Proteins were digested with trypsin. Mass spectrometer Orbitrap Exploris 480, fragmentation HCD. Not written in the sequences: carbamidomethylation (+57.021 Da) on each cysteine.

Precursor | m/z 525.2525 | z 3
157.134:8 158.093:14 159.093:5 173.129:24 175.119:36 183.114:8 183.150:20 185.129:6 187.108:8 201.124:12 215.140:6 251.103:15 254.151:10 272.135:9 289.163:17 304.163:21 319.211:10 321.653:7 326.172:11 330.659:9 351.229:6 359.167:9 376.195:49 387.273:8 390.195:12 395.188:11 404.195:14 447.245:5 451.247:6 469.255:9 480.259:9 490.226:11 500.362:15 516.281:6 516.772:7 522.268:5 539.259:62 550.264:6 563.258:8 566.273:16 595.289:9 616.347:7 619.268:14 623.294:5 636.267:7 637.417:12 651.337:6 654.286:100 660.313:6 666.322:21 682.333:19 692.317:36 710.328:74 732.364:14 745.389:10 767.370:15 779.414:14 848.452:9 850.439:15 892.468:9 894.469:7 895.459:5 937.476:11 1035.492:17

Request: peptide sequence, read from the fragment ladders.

The precursor sits at m/z 525.2525 with charge 3+, so the neutral mass is 1572.736 Da.

y ladder from the C-terminus, baseline water + proton = 19.018:
y1 175.119: +156.101 = R
y? 289.163: +114.044 = maybe N, or G + G
y? 376.195: +87.032 = S
y? 539.259: +163.064 = Y
y? 654.286: +115.027 = D
y? 767.370: +113.084 = L/I
Taking the last y ion from MH+ leaves 806.37 = a gap (residues unknown)

b ions: N-terminus first, starting mass one proton (1.007):
b? 451.247: +450.240 = a gap (residues unknown)
b? 566.273: +115.026 = maybe D
b? 623.294: +57.021 = G
b? 710.328: +87.034 = S
b? 1035.492: +325.164 = a gap (residues unknown)

Joining the ladders at b 710.328 and y 767.370: 97.05 = P

What the steps support is [450.240 Da][115.026 Da]GSPLDYS[114.044 Da]R; they leave the rest open. I and L are not distinguished.

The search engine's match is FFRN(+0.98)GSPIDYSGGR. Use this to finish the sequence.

FFR weighs 450.238, for the gap of 450.240.
N(+0.98) weighs 115.027, for the gap of 115.026.
GG weighs 114.043, for the gap of 114.044.
Its calculated mass is 1572.732 Da, and the precursor gives 1572.736.

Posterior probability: 98%
Interpreted peaks: y1 (175.119) | y3 (289.163) | y4 (376.195) | y5 (539.259) | y6 (654.286) | y7 (767.370) | b3 (451.247) | b4 (566.273) | b5 (623.294) | b6 (710.328) | b7++ (404.195) | b9 (1035.492) | y1-NH3 (158.093) | y3-NH3 (272.135) | y4-NH3 (359.167) | b6-H2O (692.317) | b7-H2O++ (395.188) | a6 (682.333) | internal-YS (251.103) | internal-PID (326.172)